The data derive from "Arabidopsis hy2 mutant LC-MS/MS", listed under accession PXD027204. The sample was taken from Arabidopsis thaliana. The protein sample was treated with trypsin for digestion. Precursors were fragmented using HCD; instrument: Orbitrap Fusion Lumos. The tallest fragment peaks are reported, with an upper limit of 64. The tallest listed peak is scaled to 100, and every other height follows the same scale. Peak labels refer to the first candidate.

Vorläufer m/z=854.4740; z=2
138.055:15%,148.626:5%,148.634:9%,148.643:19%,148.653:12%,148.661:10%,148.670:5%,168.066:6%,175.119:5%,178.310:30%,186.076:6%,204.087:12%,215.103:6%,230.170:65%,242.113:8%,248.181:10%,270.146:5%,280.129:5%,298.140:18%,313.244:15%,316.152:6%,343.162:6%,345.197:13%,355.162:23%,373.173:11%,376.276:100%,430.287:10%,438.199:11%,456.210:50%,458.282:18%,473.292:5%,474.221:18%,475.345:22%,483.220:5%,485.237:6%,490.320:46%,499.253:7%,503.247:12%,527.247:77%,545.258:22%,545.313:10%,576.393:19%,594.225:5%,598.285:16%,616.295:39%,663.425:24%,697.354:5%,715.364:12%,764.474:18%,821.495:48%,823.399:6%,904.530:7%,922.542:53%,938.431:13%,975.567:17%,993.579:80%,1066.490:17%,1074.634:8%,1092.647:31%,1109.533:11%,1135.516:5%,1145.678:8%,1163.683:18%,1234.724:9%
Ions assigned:
215.10  b2
230.17  cleaved tag
298.14  b3-H2O
316.15  b3
355.16  b4-H2O
373.17  b4
376.28  y1
456.21  b5-H2O
474.22  b5
475.35  y2
527.25  b6-H2O
545.26  b6
576.39  y3
598.29  b7-H2O
616.30  b7
663.43  y4
697.35  b8-H2O
715.36  b8
764.47  y5
821.50  y6
904.53  y7-H2O
922.54  y7
975.57  y8-H2O
993.58  y8
1074.63  y9-H2O
1092.65  y9
1145.68  y10-H2O
1163.68  y10
1234.72  y11
What it could be: {"[+42.0106]-ATTGTAAVATGTSTVK[+229.1629]": "99%"}
Modifications: acetylation on the N-terminus and a TMT 6/10/11-plex tag on K16
Calculated monoisotopic mass: 1706.9253 Da
Bonds covered: 14 of 15
Protein match: Uncharacterized protein At4g28440 (At4g28440, O49453)
Position in protein: 2-17
Taxon: Arabidopsis thaliana
Neutral mass: 1706.933 Da
Order taken from the database: A1-T2